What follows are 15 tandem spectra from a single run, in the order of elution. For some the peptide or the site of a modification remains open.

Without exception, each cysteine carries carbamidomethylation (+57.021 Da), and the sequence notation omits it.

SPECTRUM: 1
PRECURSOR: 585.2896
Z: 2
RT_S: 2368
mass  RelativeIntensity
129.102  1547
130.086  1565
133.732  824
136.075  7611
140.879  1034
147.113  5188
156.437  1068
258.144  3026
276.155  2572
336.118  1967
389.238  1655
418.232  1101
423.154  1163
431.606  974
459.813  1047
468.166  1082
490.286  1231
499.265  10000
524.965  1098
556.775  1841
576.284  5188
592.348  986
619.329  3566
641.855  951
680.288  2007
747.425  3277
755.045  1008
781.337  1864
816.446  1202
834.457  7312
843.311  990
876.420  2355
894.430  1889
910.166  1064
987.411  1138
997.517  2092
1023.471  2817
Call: GDYSKETIEK
Assignment confidence: near certain
Competing matches: -
Intensity explained: 84%; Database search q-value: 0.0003; Species: Saccharomyces cerevisiae
Peak assignments: 129.102 y1-H2O+, 130.086 y1-NH3+, 136.075 Imm-Y, 147.113 y1+, 258.144 y2-H2O+, 276.155 y2+, 336.118 b3+, 389.238 y3+, 423.154 b4+, 490.286 y4+, 499.265 y8++, 556.775 y9++, 576.284 precursor-H2O++, 619.329 y5+, 680.288 b6+, 747.425 y6+, 781.337 b7+, 816.446 y7-H2O+, 834.457 y7+, 876.420 b8-H2O+, 894.430 b8+, 997.517 y8+, 1023.471 b9+

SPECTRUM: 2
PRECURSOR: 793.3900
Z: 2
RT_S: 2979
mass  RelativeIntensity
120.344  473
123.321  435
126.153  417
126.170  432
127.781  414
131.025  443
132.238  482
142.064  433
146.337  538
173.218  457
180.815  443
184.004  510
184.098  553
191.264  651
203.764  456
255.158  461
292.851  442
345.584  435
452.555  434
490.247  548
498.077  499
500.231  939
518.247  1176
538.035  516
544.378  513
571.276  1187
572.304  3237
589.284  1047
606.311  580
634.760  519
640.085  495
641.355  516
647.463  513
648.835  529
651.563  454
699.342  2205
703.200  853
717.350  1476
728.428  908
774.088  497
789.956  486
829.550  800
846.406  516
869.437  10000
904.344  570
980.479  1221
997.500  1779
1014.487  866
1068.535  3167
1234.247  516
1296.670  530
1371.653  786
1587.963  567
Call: TSTK[+100.0160]AQPAEPQAEK
Assignment confidence: very likely
Competing matches: -
Intensity explained: 59%; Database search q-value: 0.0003; Species: Saccharomyces cerevisiae
Peak assignments: 490.247 y9-H2O++, 500.231 b4-H2O+, 518.247 b4+, 571.276 b5-H2O+, 572.304 y5+, 589.284 b5+, 648.835 y11++, 699.342 y12++, 717.350 b6+, 869.437 y8+, 980.479 y9-NH3+, 997.500 y9+, 1014.487 b9+, 1068.535 y10+

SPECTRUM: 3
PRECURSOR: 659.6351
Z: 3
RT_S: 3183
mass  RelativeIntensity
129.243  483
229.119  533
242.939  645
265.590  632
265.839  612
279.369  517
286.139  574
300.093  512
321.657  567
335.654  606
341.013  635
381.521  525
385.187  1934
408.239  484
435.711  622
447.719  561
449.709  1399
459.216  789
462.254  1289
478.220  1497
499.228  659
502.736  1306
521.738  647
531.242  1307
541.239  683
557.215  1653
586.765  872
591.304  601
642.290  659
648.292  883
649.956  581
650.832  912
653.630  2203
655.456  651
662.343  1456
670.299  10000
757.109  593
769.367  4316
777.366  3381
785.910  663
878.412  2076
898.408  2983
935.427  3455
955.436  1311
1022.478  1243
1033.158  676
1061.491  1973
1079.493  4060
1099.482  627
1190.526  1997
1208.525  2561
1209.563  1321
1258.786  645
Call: M[+15.9949]GHSGAIVEGSGTDAESK[+100.0160]K
Assignment confidence: very likely
Competing matches: -
Intensity explained: 79%; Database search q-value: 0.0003; Species: Saccharomyces cerevisiae
Peak assignments: 229.119 int VE, 286.139 int VEG, 335.654 b7++, 385.187 b8++, 449.709 b9++, 459.216 y8-H2O++, 462.254 y3+, 478.220 b10++, 502.736 y9-H2O++, 521.738 b11++, 531.242 y10-H2O++, 541.239 b12-H2O++, 557.215 b6+, 591.304 y4+, 653.630 precursor-H2O+++, 662.343 y5+, 670.299 b7+, 769.367 b8+, 777.366 y6+, 878.412 y7+, 898.408 b9+, 935.427 y8+, 955.436 b10+, 1022.478 y9+, 1061.491 y10-H2O+, 1079.493 y10+, 1099.482 b12+, 1190.526 y11-H2O+, 1208.525 y11+

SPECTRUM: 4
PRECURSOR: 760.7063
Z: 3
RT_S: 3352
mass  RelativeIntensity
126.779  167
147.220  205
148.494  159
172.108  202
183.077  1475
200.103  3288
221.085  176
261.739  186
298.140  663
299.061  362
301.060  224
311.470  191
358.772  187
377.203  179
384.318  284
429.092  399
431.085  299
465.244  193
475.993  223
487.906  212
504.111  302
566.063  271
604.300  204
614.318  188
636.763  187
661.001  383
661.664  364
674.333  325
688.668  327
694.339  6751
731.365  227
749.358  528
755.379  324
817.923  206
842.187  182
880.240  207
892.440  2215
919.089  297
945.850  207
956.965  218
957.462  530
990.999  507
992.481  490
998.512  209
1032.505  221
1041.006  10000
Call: AQPAEPQAEKK[+100.0160]QEAPAEETK
Assignment confidence: toss-up
Competing matches: AQPAEPQAEK[+100.0160]KQEAPAEETK - toss-up
Species: Saccharomyces cerevisiae
Peak assignments for the leading candidate: 172.108 a2+, 183.077 b2-NH3+, 200.103 b2+, 298.140 int PAE, 377.203 y3+, 614.318 int EKK[+100.0160]Q, 674.333 y6+, 694.339 y18+++, 892.440 y15++, 956.965 y16++, 992.481 y17++, 1032.505 b10-H2O+, 1041.006 y18++

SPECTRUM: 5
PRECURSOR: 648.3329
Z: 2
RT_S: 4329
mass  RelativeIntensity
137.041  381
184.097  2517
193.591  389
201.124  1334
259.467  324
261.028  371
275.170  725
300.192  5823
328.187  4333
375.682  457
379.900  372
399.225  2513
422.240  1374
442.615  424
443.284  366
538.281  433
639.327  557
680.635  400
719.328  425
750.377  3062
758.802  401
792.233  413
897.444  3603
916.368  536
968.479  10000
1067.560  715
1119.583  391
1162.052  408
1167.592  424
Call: K[+100.0160]VAFTGSTATGR
Assignment confidence: very likely
Competing matches: -
Intensity explained: 73%; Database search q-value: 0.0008; Species: Saccharomyces cerevisiae
Peak assignments: 201.124 a1+, 300.192 a2+, 328.187 b2+, 399.225 b3+, 639.327 precursor-H2O++, 750.377 y8+, 897.444 y9+, 968.479 y10+, 1067.560 y11+

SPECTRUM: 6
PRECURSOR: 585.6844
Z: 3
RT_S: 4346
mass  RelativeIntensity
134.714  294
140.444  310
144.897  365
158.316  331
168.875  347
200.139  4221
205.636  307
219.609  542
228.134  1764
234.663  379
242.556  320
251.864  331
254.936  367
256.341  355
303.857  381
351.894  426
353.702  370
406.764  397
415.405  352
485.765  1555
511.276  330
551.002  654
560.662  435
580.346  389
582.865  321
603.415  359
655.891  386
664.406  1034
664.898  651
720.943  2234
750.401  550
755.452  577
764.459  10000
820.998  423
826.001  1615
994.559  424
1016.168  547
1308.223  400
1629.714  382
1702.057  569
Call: NLSLQTGTKPVLKKK[+100.0160]
Assignment confidence: very likely
Competing matches: -
Intensity explained: 58%; Species: Saccharomyces cerevisiae
Peak assignments: 200.139 a2+, 228.134 b2+, 406.764 y6++, 655.891 y11-NH3++, 664.406 y11++, 720.943 y12++, 755.452 y13-H2O++, 764.459 y13++, 820.998 y14++

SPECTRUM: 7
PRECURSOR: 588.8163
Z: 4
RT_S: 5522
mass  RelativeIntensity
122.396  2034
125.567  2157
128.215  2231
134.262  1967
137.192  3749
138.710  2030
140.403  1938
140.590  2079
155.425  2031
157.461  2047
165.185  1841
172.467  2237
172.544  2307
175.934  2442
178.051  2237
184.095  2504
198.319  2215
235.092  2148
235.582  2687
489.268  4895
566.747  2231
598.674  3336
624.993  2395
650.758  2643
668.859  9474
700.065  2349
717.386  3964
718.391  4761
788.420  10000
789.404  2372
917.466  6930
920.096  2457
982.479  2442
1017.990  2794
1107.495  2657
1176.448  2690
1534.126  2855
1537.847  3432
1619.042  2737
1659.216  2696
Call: AKQPVKDGPLSTNVEAK[+100.0160]LNDK
Assignment confidence: very likely
Competing matches: AKQPVKDGPLSTNVEAKLNDK[+100.0160] - long shot
Intensity explained: 33%; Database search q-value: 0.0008; Species: Saccharomyces cerevisiae
Peak assignments for the leading candidate: 489.268 y4+, 668.859 b13++, 717.386 y5+, 718.391 b14++, 788.420 y6+, 917.466 y7+

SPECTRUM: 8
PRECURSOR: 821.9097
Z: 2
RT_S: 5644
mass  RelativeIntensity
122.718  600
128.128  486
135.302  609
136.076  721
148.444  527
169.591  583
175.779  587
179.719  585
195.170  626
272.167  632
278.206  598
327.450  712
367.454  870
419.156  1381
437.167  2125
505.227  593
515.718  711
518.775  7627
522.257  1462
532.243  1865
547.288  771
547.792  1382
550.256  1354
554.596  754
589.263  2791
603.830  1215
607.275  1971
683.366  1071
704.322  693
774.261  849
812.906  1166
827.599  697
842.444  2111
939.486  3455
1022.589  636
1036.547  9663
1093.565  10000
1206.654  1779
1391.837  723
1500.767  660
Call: YDGTLGPPPVENK[+100.0160]R
Assignment confidence: very likely
Competing matches: -
Intensity explained: 77%; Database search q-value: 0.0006; Species: Saccharomyces cerevisiae
Peak assignments: 136.076 Imm-Y, 419.156 b4-H2O+, 437.167 b4+, 518.775 y8++, 522.257 a5+, 532.243 b5-H2O+, 547.288 y9++, 550.256 b5+, 589.263 b6-H2O+, 603.830 y10++, 607.275 b6+, 704.322 b7+, 812.906 precursor-H2O++, 842.444 y6+, 939.486 y7+, 1036.547 y8+, 1093.565 y9+, 1206.654 y10+

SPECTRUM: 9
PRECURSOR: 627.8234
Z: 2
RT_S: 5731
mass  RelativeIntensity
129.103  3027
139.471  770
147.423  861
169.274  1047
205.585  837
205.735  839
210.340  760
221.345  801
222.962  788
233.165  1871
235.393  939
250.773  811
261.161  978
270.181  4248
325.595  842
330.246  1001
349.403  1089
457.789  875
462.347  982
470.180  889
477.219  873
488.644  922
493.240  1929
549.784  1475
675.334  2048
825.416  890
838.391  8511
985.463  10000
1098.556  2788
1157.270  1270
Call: GVIFYENK[+100.0160]GK
Assignment confidence: toss-up
Competing matches: GVIFYENKGK[+100.0160] - long shot
Species: Saccharomyces cerevisiae
Peak assignments for the leading candidate: 129.103 a2+, 233.165 int IF-CO, 261.161 int IF, 270.181 b3+, 493.240 y7++, 549.784 y8++, 675.334 y5+, 838.391 y6+, 985.463 y7+, 1098.556 y8+

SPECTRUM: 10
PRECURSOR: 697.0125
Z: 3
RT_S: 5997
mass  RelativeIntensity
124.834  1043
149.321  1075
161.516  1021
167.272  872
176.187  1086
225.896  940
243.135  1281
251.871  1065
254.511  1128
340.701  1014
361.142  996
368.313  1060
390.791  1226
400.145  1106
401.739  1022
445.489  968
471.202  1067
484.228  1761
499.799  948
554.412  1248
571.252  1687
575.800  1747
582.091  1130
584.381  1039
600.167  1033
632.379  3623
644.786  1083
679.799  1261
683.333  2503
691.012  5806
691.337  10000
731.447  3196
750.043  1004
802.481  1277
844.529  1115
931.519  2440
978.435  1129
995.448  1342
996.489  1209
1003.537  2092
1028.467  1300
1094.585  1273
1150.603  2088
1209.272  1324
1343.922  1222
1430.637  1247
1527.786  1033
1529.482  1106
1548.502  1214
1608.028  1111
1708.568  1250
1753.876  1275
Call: QTDHK[+100.0160]EGVYEAVESLKR
Assignment confidence: very likely
Competing matches: -
Intensity explained: 41%; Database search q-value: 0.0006; Species: Saccharomyces cerevisiae
Peak assignments: 401.739 y7++, 571.252 b9-NH3++, 632.379 y5+, 679.799 b11++, 691.012 precursor-H2O+++, 691.337 precursor-NH3+++, 731.447 y6+, 802.481 y7+, 931.519 y8+, 978.435 b8-NH3+, 995.448 b8+, 1094.585 y9+

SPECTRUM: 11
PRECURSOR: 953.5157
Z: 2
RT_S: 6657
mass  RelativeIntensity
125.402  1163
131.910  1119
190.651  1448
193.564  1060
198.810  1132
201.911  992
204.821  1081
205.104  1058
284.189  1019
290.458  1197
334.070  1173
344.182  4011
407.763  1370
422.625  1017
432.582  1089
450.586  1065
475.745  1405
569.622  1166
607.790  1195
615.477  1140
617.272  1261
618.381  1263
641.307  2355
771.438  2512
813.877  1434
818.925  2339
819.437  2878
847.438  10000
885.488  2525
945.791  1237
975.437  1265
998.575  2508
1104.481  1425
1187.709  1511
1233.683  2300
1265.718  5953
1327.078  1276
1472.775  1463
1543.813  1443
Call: LVGPNCPGIINPATK[+100.0160]VR
Assignment confidence: very likely
Competing matches: -
Intensity explained: 39%; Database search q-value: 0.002; Species: Saccharomyces cerevisiae
Peak assignments: 641.307 b6+, 771.438 y6+, 818.925 y14++, 847.438 y15++, 885.488 y7+, 998.575 y8+, 1265.718 y11+

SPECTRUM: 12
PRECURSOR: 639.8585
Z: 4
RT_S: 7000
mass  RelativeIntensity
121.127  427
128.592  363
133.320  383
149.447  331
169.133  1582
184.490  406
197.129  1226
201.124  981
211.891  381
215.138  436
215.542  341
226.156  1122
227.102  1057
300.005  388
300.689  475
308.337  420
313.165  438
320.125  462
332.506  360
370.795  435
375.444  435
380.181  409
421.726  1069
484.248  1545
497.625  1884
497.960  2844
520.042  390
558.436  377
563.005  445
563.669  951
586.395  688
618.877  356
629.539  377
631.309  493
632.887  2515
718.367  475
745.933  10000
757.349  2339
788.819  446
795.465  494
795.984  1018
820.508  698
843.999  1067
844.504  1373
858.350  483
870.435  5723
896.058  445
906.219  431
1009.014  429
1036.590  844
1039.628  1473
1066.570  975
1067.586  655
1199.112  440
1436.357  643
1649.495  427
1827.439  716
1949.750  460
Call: LHYK[+100.0160]DIPVPEPKPNEILINVK
Assignment confidence: very likely
Competing matches: -
Intensity explained: 65%; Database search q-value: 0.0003; Species: Saccharomyces cerevisiae
Peak assignments: 169.133 int PV-CO, 197.129 int PV, 226.156 int PK, 227.102 int PE, 484.248 b7++, 497.625 y13+++, 497.960 y13+++ M+1, 563.005 y15+++, 586.395 y5+, 632.887 y11++, 745.933 y13++, 757.349 b5+, 795.465 y14++, 843.999 y15++, 844.504 y15++ M+1, 870.435 b6+, 1039.628 y9+, 1066.570 b8+

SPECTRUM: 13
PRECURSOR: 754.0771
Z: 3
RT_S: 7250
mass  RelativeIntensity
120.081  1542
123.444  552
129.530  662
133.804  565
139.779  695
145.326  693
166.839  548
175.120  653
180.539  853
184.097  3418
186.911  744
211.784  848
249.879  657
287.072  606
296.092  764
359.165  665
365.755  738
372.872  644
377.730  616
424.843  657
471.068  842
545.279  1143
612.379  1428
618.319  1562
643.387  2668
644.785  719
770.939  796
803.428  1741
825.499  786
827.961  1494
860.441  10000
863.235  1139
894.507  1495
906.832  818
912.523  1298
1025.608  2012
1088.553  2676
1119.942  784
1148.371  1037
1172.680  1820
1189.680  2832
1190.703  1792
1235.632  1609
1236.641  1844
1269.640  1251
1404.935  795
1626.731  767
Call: KIVAAEGVGSLFK[+100.0160]GCGANILR
Assignment confidence: very likely
Competing matches: -
Intensity explained: 52%; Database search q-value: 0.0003; Species: Saccharomyces cerevisiae
Peak assignments: 120.081 Imm-F, 175.120 y1+, 612.379 b6+, 618.319 y10++, 643.387 y6+, 803.428 y7+, 825.499 b9+, 860.441 y8+, 894.507 b10-H2O+, 912.523 b10+, 1025.608 b11+, 1088.553 y9+, 1172.680 b12+, 1235.632 y10+, 1236.641 y10+ M+1

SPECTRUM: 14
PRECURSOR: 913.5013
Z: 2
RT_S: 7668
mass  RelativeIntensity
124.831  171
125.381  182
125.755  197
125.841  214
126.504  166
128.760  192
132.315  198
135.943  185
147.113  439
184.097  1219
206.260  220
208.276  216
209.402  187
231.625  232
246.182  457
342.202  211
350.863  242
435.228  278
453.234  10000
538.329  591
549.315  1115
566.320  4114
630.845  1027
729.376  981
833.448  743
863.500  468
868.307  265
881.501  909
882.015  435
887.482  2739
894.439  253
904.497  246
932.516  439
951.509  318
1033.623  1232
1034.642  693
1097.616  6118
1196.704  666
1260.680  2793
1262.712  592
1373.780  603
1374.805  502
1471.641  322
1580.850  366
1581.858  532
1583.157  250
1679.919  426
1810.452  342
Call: [-17.0265]-QLK[+100.0160]IYPLPHM[+15.9949]FIVK
Assignment confidence: very likely
Competing matches: -
Intensity explained: 75%; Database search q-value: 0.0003; Species: Saccharomyces cerevisiae
Peak assignments: 147.113 y1+, 246.182 y2+, 342.202 int LK[+100.0160], 435.228 b3-H2O+, 453.234 b3+, 538.329 a4+, 549.315 y9++, 566.320 b4+, 630.845 y10++, 729.376 b5+, 881.501 precursor-CH4SO++, 887.482 y7+, 904.497 precursor-H2O++, 1033.623 y9-CH4SO+, 1097.616 y9+, 1260.680 y10+, 1373.780 y11+

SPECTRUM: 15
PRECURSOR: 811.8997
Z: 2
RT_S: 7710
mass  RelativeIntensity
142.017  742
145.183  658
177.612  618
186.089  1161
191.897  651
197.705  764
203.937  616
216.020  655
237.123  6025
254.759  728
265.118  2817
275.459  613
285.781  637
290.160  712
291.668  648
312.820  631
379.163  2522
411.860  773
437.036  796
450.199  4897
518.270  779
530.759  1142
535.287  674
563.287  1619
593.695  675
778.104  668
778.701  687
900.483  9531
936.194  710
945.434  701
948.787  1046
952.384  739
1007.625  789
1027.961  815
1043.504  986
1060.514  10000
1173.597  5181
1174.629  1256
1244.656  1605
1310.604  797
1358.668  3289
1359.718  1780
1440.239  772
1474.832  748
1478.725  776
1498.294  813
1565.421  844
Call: TYNALCPLDWIEK
Assignment confidence: very likely
Competing matches: -
Intensity explained: 63%; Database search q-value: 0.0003; Species: Saccharomyces cerevisiae
Peak assignments: 186.089 int NA, 237.123 a2+, 265.118 b2+, 379.163 b3+, 450.199 b4+, 530.759 y8++, 535.287 a5+, 563.287 b5+, 900.483 y7+, 1060.514 y8+, 1173.597 y9+, 1358.668 y11+

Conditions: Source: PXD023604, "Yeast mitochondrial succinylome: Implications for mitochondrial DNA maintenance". Source organism: Saccharomyces cerevisiae. Recorded for this sample: material: mitochondria (mitoplasts); genotype: wild type; extract: anti-succinyllysine enrichment. The digestion used trypsin. Fragmentation by HCD; spectra measured on LTQ Orbitrap Elite.